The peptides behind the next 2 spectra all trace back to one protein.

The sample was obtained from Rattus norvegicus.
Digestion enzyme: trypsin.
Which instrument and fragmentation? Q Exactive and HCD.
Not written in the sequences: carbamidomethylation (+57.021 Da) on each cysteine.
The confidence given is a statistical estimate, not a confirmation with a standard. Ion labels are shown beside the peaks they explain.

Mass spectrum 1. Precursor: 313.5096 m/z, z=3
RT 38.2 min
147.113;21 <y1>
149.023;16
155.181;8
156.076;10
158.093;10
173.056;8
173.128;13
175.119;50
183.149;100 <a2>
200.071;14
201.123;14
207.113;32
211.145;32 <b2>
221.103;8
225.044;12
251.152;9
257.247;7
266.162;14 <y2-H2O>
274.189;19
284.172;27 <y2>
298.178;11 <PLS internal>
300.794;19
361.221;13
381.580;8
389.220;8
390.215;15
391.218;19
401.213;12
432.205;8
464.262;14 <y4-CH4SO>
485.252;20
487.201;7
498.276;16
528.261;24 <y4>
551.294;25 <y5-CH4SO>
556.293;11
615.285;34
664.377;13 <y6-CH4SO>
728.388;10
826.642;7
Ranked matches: {"IPLSPM[Oxidation]HK": "confident, 99%"}

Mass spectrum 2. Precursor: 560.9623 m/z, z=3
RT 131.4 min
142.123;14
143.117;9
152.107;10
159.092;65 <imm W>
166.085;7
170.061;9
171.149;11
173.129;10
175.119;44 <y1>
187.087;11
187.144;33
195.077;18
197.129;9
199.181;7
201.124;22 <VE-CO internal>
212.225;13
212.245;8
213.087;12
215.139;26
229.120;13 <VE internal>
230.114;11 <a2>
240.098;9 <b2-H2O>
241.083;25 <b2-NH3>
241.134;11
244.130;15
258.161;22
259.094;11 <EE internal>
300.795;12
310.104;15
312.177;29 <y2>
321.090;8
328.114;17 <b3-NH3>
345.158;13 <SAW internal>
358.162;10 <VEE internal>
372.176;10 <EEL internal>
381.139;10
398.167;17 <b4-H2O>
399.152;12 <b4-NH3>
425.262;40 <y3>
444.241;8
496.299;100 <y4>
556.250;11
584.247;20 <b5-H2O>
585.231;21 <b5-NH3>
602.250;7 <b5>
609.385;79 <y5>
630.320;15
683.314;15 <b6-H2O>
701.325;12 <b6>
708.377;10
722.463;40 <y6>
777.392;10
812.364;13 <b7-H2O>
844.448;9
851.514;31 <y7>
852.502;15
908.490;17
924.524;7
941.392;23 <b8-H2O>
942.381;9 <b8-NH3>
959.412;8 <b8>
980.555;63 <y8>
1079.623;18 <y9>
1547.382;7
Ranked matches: {"QESAWVEELLALHR": "confident, 99%"}

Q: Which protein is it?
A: Ectonucleotide pyrophosphatase/phosphodiesterase family member 1 (Enpp1, Q924C3).

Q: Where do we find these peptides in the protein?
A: IPLSPMHK (699-706), QESAWVEELLALHR (854-867).

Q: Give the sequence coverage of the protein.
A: They cover 2% of the protein, 22 of its 906 residues.